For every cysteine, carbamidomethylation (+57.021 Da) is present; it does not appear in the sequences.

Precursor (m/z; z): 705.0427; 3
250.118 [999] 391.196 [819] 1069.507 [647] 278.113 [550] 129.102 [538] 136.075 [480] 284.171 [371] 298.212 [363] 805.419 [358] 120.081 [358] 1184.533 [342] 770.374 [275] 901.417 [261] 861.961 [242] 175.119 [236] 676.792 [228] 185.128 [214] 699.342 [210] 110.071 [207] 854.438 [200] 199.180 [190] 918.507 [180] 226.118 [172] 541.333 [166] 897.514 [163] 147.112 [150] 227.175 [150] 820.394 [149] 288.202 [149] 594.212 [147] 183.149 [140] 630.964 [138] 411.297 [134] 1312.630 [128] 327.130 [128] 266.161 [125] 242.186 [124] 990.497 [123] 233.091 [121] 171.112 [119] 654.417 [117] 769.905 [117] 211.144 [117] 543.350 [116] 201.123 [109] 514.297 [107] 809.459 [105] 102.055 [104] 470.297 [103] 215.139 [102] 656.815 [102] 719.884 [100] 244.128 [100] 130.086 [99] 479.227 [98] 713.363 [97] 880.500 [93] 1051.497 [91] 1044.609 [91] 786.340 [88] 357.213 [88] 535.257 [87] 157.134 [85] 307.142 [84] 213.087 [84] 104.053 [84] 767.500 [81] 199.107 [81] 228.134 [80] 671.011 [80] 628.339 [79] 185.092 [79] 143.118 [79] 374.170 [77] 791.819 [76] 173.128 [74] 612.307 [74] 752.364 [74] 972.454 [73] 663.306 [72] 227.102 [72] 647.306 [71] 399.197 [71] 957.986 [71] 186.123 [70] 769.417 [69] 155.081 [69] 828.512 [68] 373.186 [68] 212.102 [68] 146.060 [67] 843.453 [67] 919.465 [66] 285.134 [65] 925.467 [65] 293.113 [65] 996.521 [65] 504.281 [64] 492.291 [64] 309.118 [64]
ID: NYLIALLKDPAMASNVDHK (0.70); alternatively NYLIALIKDPAMASNVDHK (0.30)
Ion assignments, taking the likeliest candidate: 104.05 is imm. M; 110.07 is imm. H; 129.10 is y1-18; 130.09 is y1-17; 136.08 is imm. Y; 147.11 is y1; 157.13 is IA-28 internal; 185.09 is DP-28 internal; 185.13 is IA internal; 199.18 is LI-28 internal; 213.09 is DP internal; 227.18 is LI internal; 242.19 is LK internal; 244.13 is KD internal; 250.12 is a2; 266.16 is y2-18; 278.11 is b2; 284.17 is y2; 298.21 is LIA internal; 357.21 is LKD internal; 373.19 is b3-18; 374.17 is b3-17; 391.20 is b3; 399.20 is y3; 411.30 is LIAL internal; 470.30 is LLKD internal; 504.28 is b4; 514.30 is b9-17^2; 535.26 is y10^2; 612.31 is y5; 656.82 is y12^2; 699.34 is y6; 713.36 is y13^2; 752.36 is y7-18; 769.91 is y14^2; 770.37 is y7; 805.42 is y15^2; 861.96 is y16^2; 901.42 is y8; 918.51 is y17^2; 972.45 is y9; 1044.61 is b9; 1051.50 is y10-18; 1069.51 is y10; 1184.53 is y11; 1312.63 is y12

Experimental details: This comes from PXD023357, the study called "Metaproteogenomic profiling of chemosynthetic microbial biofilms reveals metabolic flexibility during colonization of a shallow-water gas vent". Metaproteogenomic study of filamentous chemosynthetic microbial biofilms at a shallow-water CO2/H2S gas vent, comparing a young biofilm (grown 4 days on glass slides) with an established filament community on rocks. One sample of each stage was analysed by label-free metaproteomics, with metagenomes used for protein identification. Conditions of this sample: organism: microbial mat metagenome (Epsilon- and Gammaproteobacteria); material: filamentous microbial biofilm; setting: shallow-water marine gas vent, about 3 m depth; extract: total protein, Laemmli buffer and urea, in-gel trypsin digest; method: label-free nanoLC-MS/MS, C18, Q Exactive HF, data-dependent acquisition. The digest was prepared with trypsin.